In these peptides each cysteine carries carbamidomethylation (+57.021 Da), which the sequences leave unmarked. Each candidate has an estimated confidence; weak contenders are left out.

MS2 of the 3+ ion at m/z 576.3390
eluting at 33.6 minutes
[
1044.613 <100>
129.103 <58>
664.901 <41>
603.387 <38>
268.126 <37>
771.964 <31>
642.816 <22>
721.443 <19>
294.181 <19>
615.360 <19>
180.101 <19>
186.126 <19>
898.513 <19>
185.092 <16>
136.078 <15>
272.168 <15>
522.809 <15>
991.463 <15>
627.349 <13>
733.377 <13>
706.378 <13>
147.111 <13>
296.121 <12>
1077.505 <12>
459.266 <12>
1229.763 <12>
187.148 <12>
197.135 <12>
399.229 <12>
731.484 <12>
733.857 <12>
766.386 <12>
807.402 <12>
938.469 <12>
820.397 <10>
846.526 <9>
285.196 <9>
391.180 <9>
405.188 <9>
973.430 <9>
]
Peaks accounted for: 147.111 = y(1) +K, 294.181 = y(2) +F, 603.387 = y(5) +PVL, 731.484 = y(6) +K, 1044.613 = y(9) +PTD, 522.809 = y(9)(2+), 615.360 = y(11)(2+) +GK, 664.901 = y(12)(2+) +V, 721.443 = y(13)(2+) +I, 771.964 = y(14)(2+) +T, 185.092 = b(2) +SP, 399.229 = b(4) +TI, 129.103 = y(1)-H2O, 268.126 = b(3)-H2O, 186.126 = internal-GK
Rank 1: SPTIVGKPTDKPVLFK
Assignment confidence: near certain, 99%
Modified residues: none | Calculated monoisotopic mass: 1726.0029 Da | Share of listed intensity explained: 58% | Bond coverage: 9 of 15 | Observed mass: 1725.995 Da

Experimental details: Biological source: Cyprinus carpio. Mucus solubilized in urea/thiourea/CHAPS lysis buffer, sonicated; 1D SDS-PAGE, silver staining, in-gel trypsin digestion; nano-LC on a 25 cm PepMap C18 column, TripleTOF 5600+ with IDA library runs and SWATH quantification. Recorded for this sample: material: skin mucus; treatment: non-exposed control; group: non-exposed control. Protease for the digest: trypsin. Acquisition was done on TripleTOF 5600.